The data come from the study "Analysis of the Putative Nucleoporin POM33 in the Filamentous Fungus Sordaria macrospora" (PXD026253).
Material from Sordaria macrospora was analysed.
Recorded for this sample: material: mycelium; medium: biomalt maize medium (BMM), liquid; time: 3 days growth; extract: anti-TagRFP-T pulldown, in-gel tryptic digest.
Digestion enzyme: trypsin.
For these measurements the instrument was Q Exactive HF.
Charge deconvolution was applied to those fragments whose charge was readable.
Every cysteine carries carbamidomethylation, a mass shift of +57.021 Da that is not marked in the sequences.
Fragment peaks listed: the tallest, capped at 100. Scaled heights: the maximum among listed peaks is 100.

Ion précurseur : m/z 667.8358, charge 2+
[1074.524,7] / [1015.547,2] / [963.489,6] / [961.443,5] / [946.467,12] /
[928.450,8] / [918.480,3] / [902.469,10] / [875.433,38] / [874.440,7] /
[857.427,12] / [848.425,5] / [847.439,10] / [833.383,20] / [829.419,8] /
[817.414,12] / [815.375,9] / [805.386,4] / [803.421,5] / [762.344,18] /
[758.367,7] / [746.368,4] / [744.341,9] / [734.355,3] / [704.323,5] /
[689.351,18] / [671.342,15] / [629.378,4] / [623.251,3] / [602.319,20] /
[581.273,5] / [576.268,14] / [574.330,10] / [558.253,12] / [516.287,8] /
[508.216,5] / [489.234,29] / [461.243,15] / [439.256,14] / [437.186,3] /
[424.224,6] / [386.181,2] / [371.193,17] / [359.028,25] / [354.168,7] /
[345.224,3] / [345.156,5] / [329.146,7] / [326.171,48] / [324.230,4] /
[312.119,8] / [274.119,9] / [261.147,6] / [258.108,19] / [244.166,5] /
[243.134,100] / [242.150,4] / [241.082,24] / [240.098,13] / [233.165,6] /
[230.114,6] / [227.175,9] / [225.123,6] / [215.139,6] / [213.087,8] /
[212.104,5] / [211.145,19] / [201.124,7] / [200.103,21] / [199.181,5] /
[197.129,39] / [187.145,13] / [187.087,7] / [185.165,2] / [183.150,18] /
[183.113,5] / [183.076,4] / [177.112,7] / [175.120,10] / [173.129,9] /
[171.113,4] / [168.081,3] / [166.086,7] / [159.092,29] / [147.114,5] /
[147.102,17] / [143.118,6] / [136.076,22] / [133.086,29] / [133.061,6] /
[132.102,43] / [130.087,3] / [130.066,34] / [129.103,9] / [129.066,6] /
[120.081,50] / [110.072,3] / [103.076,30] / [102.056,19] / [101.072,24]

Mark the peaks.
101.072: Q immonium
102.056: E immonium
132.102: y1
136.076: Y immonium
159.092: W immonium
183.150: a2
211.145: b2
243.134: y2-H2O
261.147: y2
324.230: b3
326.171: internal PID
329.146: internal AQE
345.156: internal SWA
371.193: y3-H2O
386.181: internal WAQ
437.186: internal YSW
439.256: b4
489.234: internal PIDY
508.216: internal YSWA
576.268: internal PIDYS
602.319: b5
671.342: b6-H2O
689.351: b6
762.344: internal PIDYSW
847.439: a7
857.427: b7-H2O
875.433: b7
918.480: a8
928.450: b8-H2O
946.467: b8
1074.524: b9

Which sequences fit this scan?
* IPIDYSWAQEL, probability 99%

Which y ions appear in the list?
y1 and y2.

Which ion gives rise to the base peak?
m/z 243.134 is due to y2-H2O, that is, the last 2 residues (EL), charge 1+ after loss of water.